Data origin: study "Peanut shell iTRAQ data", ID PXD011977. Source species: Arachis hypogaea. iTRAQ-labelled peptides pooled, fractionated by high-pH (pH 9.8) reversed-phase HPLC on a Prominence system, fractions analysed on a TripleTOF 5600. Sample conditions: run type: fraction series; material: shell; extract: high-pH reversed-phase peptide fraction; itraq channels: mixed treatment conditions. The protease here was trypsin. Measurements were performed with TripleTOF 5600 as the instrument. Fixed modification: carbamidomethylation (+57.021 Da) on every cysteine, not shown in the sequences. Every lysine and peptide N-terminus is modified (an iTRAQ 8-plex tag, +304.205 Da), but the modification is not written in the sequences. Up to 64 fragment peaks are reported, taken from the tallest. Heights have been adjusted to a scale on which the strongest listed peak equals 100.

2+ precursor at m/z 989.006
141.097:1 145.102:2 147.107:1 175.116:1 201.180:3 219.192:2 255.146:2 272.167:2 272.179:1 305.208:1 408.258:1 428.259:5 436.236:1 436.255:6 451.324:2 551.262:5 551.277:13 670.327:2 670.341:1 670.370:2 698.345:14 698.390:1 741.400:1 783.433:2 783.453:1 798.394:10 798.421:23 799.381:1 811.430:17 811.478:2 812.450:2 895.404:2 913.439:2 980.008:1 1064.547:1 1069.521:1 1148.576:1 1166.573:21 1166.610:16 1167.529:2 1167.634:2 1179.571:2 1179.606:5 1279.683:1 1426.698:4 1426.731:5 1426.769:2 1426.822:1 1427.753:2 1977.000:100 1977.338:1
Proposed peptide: MDFIPGVDGPSEGVPR
ID confidence: 99%
Modifications: only the fixed ones
Chemical formula: C80[13C]7H137N22[15N]O27S
Matched intensity: 75%
Bond coverage: 11 of 15
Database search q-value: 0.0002
Species: Arachis hypogaea
Precursor neutral mass: 1975.997 Da
Order not fixed by the main ion series: G6-V7, P10-E12, G13-V14
Assignments:
175.12 → y1+
255.15 → y2-NH3+
272.17 → y2+
408.26 → a1+
428.26 → y4+
436.26 → b1+
551.28 → b2+
670.34 → a3+
698.35 → b3+
741.40 → y7+
783.43 → a4+
798.42 → y8+
811.43 → b4+
913.44 → y9+
980.01 → parent-H2O++
1069.52 → y11+
1148.58 → y12-H2O+
1166.57 → y12+
1179.61 → b8+
1279.68 → y13+
1426.73 → y14+
1977.00 → parent+